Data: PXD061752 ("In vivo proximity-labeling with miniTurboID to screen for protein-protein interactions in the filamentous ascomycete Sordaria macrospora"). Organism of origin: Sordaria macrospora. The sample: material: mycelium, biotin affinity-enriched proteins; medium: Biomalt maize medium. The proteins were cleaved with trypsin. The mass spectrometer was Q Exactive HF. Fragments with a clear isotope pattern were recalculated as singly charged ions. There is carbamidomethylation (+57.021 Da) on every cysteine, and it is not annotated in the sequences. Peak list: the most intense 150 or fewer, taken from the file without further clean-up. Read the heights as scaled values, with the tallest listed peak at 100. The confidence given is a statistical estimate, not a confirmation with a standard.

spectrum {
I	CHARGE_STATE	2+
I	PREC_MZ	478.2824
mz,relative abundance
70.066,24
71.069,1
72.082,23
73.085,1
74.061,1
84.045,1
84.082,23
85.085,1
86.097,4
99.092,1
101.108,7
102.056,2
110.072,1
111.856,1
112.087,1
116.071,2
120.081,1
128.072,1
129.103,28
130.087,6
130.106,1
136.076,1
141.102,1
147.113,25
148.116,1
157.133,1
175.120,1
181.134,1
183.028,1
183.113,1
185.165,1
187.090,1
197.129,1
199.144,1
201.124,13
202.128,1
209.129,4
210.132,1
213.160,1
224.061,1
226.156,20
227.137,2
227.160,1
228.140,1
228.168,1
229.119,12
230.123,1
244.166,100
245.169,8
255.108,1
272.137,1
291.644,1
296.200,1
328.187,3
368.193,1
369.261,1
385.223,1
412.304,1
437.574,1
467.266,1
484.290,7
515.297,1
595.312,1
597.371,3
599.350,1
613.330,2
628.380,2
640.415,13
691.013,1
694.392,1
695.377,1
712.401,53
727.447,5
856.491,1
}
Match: VEVLRDPK, 0.98
Mods: none; Chemical formula: C42H74N12O13; Cleavages seen: 7 of 7; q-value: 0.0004; From protein: Biotin carboxylase (SMACR_09567, A0A8S8ZG96); Protein's organism: Sordaria macrospora; Observed mass: 954.550 Da; Residues the ladder does not order: none
Matched peaks: imm P at 70.07, imm P iso1 at 71.07, imm V at 72.08, imm V iso1 at 73.09, imm E-H2O at 84.05, imm K-NH3 at 84.08, imm K-NH3 iso1 at 85.09, imm L/I at 86.10, imm K at 101.11, imm E at 102.06, imm R-NH3 at 112.09, y1-H2O at 129.10, y1-NH3 at 130.09, y1-H2O iso1 at 130.11, y1 at 147.11, y1 iso1 at 148.12, VL-CO internal at 185.17, a2 at 201.12, a2 iso1 at 202.13, VL internal at 213.16, y2-H2O at 226.16, y2-NH3 at 227.14, y2-H2O iso1 at 227.16, y2-NH3 iso1 at 228.14, b2 at 229.12, b2 iso1 at 230.12, y2 at 244.17, y2 iso1 at 245.17, RD internal at 272.14, b3 at 328.19, VLR internal at 369.26, LRD internal at 385.22, VLRD internal at 484.29, y4 at 515.30, b5 at 597.37, y5 at 628.38, b6-H2O at 694.39, b6-NH3 at 695.38, b6 at 712.40, y6 at 727.45, y7 at 856.49